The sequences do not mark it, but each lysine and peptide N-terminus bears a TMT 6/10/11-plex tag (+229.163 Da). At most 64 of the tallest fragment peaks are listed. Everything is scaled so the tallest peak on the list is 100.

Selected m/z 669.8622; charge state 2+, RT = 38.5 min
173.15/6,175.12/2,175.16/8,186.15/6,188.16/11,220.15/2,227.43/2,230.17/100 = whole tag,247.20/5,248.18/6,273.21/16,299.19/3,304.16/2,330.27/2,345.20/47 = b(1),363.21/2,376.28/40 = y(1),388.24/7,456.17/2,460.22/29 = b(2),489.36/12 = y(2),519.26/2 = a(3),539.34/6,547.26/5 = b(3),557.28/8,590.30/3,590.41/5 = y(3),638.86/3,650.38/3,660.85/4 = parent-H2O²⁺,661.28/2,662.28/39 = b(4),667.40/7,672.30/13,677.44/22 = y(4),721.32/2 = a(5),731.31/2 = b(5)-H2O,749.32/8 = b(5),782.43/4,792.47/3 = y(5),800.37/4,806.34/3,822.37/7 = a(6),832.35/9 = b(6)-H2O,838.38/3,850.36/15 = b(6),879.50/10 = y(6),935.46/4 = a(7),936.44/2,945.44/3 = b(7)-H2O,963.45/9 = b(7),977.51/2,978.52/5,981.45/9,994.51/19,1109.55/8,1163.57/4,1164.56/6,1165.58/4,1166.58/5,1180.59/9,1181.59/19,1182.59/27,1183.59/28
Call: DDSDSTLK
Certainty: very strong, 99%
Molecular formula: C50[13C]8H97N11[15N]2O22 | Explained intensity: 57% | Bonds covered: 7 of 7 | Protein's organism: Homo sapiens | Measured neutral mass: 1337.710 Da
Apparently also in the isolation window: DPDDQYK, 2+, precursor 669.86. Ions: 539.34 is y(2), 557.28 is b(3), 667.40 is y(3), 672.30 is b(4), 782.43 is y(4), 800.37 is b(5), 994.51 is y(6)

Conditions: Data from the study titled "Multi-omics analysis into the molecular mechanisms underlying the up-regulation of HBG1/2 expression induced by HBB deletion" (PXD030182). The sample was prepared from Homo sapiens. Sample details: strain: HUDEP2; material: cells; mixed conditions: wild type and HBB knockout. Protease: trypsin. Data were collected with HCD fragmentation on LTQ Orbitrap.